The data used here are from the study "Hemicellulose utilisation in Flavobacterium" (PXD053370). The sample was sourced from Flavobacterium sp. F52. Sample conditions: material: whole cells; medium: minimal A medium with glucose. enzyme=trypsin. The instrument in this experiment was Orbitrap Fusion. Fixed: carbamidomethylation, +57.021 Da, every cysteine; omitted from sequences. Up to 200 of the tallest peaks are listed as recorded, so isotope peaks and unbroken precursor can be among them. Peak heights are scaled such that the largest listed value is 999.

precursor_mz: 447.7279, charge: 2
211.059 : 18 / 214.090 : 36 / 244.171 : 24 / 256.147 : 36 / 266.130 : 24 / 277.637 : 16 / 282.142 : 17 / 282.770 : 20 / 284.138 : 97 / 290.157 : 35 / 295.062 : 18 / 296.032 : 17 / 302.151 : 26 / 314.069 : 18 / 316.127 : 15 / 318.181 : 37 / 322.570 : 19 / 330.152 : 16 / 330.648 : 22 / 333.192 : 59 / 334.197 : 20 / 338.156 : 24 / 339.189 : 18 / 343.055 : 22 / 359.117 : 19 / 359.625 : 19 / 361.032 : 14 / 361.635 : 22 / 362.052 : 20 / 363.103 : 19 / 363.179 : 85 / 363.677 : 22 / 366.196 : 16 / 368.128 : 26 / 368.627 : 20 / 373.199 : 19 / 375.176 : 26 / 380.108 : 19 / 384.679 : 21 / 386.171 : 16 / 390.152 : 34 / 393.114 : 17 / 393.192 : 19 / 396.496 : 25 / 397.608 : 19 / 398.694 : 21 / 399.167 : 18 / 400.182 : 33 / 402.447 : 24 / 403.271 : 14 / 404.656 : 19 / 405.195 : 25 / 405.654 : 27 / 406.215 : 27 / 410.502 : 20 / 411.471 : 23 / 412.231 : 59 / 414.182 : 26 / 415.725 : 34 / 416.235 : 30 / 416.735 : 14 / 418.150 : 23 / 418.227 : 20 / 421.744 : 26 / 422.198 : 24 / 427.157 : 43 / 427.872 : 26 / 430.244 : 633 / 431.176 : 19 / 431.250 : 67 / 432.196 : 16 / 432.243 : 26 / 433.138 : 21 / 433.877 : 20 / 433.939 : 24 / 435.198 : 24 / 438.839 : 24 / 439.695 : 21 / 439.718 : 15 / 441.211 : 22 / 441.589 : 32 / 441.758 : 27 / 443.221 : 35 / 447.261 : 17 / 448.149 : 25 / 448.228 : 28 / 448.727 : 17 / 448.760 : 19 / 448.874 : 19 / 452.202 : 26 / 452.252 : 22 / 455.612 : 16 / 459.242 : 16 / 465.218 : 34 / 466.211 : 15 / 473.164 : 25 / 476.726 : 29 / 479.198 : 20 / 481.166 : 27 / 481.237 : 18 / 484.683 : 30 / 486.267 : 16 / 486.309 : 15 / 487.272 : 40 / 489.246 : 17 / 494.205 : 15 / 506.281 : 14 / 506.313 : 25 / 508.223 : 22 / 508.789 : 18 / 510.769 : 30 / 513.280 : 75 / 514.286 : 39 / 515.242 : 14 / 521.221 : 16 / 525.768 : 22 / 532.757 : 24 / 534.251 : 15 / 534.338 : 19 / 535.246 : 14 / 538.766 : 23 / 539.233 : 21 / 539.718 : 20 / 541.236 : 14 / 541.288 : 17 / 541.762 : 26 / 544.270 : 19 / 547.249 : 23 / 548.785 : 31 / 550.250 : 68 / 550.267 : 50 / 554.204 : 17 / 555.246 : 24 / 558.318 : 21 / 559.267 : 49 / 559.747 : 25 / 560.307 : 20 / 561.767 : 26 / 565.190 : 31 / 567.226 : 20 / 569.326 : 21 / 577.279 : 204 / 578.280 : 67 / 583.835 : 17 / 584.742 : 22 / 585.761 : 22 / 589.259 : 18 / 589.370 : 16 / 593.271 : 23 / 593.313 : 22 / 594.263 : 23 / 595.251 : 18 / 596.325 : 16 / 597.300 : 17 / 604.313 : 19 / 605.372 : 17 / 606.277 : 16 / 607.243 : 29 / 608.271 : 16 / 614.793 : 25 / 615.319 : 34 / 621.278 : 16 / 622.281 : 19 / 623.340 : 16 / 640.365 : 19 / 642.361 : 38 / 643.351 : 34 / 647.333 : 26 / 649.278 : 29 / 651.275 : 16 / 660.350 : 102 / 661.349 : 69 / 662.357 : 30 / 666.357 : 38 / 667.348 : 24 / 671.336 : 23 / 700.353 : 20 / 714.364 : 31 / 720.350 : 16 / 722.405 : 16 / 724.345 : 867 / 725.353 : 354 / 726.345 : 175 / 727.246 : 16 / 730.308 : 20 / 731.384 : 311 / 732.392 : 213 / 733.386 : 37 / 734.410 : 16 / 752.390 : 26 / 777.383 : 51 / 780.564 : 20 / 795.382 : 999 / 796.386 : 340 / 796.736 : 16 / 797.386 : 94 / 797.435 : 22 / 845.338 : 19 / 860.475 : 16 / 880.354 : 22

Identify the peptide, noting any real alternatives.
{"VAFM(ox)PWK": 0.99}

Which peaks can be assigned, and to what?
284.14 -> int PW | 318.18 -> b(3) | 333.19 -> y(2) | 334.20 -> y(2)+i | 412.23 -> y(3)-H2O | 430.24 -> y(3) | 431.18 -> int M(ox)PW | 431.25 -> y(3)+i | 465.22 -> b(4) | 513.28 -> y(4)-CH4SO | 514.29 -> y(4)-CH4SO+i | 559.27 -> y(4)-H2O | 577.28 -> y(4) | 578.28 -> y(4)+i | 660.35 -> y(5)-CH4SO | 661.35 -> y(5)-CH4SO+i | 662.36 -> y(5)-CH4SO+2i | 724.35 -> y(5) | 725.35 -> y(5)+i | 731.38 -> y(6)-CH4SO | 732.39 -> y(6)-CH4SO+i | 795.38 -> y(6) | 796.39 -> y(6)+i | 797.39 -> y(6)+2i

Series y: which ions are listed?
y2, y3, y4, y5 and y6.

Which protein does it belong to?
DNA-directed RNA polymerase subunit beta (rpoB, A0AA94JQF3, Flavobacterium columnare), residues 767 to 773 (not unique: other genes encoding it, 1).

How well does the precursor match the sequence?
The m/z calculates to 447.7307, so the error is -6.4 ppm.